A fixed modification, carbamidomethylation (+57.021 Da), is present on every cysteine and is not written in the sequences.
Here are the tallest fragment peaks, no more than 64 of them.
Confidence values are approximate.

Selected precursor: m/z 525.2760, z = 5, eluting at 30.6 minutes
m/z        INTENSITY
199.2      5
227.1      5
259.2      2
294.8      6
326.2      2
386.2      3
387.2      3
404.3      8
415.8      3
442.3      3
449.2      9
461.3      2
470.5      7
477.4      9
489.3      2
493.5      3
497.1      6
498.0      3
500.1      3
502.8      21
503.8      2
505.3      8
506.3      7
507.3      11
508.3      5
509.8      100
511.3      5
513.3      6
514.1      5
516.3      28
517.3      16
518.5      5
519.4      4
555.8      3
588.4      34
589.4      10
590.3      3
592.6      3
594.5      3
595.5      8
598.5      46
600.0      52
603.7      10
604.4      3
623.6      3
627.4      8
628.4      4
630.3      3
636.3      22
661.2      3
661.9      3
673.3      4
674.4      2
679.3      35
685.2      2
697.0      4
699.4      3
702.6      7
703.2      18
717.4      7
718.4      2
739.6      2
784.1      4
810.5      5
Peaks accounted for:
404.3 y3
588.4 y5
717.4 y6
227.1 b2
442.3 b4
598.5 b15+++
679.3 b17+++
636.3 b11++ or b16+++
589.4 y5 iso1
718.4 y6 iso1
Candidate sequences:
1. LISQEALLHQHHCPQLEALQEK (very high, 99%)
PTMs: only the fixed ones
Chemical formula: C114H184N34O35S
Theoretical neutral mass: 2621.3384 Da
Intensity explained: 28%
Cleavages seen: 6 of 21

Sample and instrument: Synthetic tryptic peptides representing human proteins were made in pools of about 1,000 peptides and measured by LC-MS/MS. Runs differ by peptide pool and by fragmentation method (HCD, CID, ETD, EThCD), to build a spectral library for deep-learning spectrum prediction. Sample details: run type: standard; material: synthetic tryptic peptide pool. Fragmentation by CID; spectra measured on Orbitrap Fusion ETD. Fragment tolerance: 0.5 m/z. No biological sample was used; the peptides were synthesised.